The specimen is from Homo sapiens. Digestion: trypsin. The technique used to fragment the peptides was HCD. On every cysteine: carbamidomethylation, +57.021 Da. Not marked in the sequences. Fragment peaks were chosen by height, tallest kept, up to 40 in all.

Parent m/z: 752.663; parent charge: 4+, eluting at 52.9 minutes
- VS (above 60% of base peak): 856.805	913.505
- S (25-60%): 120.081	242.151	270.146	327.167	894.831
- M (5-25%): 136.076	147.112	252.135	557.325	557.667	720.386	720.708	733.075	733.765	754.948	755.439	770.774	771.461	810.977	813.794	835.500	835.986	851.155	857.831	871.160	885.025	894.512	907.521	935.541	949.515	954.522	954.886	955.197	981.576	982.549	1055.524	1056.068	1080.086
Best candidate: [Acetyl]-NLGLEELGIELDPRGRIPVNTRFQTK (high)
PTMs: acetylation on the N-terminus; Formula: C132H219N39O41; Monoisotopic mass: 3006.6251 Da; From protein: Dihydrolipoyl dehydrogenase, mitochondrial (DLD, P09622); Residues: 321-346; Neutral mass: 3006.623 Da
Assigned peaks:
ion	m/z
y1	147.112
y14^2	835.500
y14^3	557.325
y19^3	733.075
y20^3	770.774
y21^3	813.794
y22^3	856.805
y23^3	894.512
y24^3	913.505
b2	270.146
b3	327.167
b25^3	954.522
b2-18	252.135
a2	242.151
immonium F	120.081